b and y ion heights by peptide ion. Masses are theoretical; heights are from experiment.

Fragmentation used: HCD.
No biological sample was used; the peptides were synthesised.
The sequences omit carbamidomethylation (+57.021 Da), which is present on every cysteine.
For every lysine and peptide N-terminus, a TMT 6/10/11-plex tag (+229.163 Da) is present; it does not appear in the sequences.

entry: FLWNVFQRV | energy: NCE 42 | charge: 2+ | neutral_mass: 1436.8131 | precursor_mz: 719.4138
mz:274.187 int:9 y2
mz:377.239 int:83 b1
mz:490.323 int:75 b2
mz:549.314 int:17 y4
mz:648.383 int:17 y5
mz:660.874 int:7 b8 2+
mz:676.402 int:42 b3
mz:762.426 int:22 y6
mz:790.445 int:100 b4
mz:889.513 int:38 b5
mz:948.505 int:18 y7
mz:1036.582 int:10 b6
mz:1061.589 int:22 y8
mz:1164.640 int:8 b7

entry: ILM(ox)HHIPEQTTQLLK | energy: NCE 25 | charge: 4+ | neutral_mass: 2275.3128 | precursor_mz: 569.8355
mz:245.184 int:9 y2 2+
mz:301.726 int:3 y3 2+
mz:365.755 int:6 y4 2+
mz:376.276 int:82 y1
mz:439.249 int:6 b5 2+
mz:448.915 int:12 b9 3+
mz:482.597 int:9 b10 3+
mz:489.360 int:100 y2
mz:495.791 int:18 b6 2+
mz:516.280 int:6 b11 3+
mz:558.966 int:12 b12 3+
mz:596.661 int:12 b13 3+
mz:602.444 int:53 y3
mz:608.839 int:15 b8 2+
mz:672.868 int:29 b9 2+
mz:723.392 int:21 b10 2+
mz:730.502 int:26 y4
mz:773.916 int:12 b11 2+
mz:837.945 int:53 b12 2+
mz:877.492 int:3 b5
mz:894.487 int:15 b13 2+
mz:990.576 int:18 b6

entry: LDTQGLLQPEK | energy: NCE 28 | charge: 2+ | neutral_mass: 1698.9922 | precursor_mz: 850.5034
mz:343.254 int:18 b1
mz:376.276 int:33 y1
mz:458.281 int:45 b2
mz:505.318 int:2 y2
mz:559.329 int:9 b3
mz:602.371 int:100 y3
mz:687.387 int:14 b4
mz:730.430 int:21 y4
mz:744.409 int:11 b5
mz:843.514 int:16 y5
mz:857.493 int:23 b6
mz:956.598 int:3 y6
mz:970.577 int:20 b7
mz:1013.619 int:10 y7
mz:1098.636 int:33 b8
mz:1141.678 int:3 y8
mz:1242.725 int:11 y9
mz:1324.731 int:5 b10
mz:1357.752 int:4 y10

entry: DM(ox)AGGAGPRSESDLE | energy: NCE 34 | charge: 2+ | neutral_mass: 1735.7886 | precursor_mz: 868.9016
mz:148.060 int:6 y1
mz:261.145 int:9 y2
mz:345.197 int:77 b1
mz:492.233 int:9 b2
mz:529.766 int:11 b9 2+
mz:563.270 int:6 b3
mz:620.291 int:6 b4
mz:637.803 int:11 b11 2+
mz:677.313 int:6 b5
mz:738.833 int:100 b13 2+
mz:748.350 int:14 b6
mz:795.375 int:11 b14 2+
mz:805.371 int:11 b7
mz:932.432 int:6 y8
mz:989.453 int:11 y9
mz:1060.491 int:6 y10
mz:1117.512 int:9 y11
mz:1174.533 int:17 y12
mz:1245.571 int:17 y13
mz:1392.606 int:3 y14